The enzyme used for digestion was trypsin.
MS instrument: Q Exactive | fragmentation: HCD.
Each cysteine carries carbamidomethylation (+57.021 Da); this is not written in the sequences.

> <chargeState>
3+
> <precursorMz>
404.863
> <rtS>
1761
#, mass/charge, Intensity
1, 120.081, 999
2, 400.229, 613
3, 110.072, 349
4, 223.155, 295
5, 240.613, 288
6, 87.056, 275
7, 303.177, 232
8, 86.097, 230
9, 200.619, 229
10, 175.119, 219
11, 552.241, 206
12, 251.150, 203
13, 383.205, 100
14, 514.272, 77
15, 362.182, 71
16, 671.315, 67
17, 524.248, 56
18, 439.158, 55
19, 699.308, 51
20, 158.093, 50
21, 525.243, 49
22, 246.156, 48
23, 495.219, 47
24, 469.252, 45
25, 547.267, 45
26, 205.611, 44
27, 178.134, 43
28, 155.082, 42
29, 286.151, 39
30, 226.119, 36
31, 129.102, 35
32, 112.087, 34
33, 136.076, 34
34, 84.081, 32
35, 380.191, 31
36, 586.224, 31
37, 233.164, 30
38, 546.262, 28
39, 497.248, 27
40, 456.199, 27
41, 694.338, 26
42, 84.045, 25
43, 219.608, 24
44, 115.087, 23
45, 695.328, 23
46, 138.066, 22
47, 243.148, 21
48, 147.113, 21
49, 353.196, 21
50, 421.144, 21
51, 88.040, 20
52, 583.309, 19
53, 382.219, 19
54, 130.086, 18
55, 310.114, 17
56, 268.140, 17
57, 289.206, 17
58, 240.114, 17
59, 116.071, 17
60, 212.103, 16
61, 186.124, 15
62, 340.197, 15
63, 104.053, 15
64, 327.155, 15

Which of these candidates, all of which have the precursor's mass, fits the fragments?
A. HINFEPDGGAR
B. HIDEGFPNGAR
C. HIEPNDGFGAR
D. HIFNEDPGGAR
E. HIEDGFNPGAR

Candidate E, HIEDGFNPGAR. Matched b and y ions stand at 4 for A, 8 for B, 5 for C, 4 for D and 11 for E.

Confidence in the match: near certain, 99%
Fragment annotation: y1 175.119, y2 246.156, y3 303.177, y4 400.229, y4++ 200.619, y5 514.272, b2 251.150, b3 380.191, b4 495.219, b5 552.241, b6 699.308, y1-NH3 158.093, y3-NH3 286.151, y4-H2O 382.219, y4-NH3 383.205, y5-NH3 497.248, b3-H2O 362.182, a2 223.155, a5 524.248, a6 671.315, int(PG) 155.082, int(NP) 212.103, int(PGA) 226.119, immonium E-H2O 84.045, immonium L/I 86.097, immonium N 87.056, immonium D 88.040, immonium H 110.072, immonium R-NH3 112.087, immonium F 120.081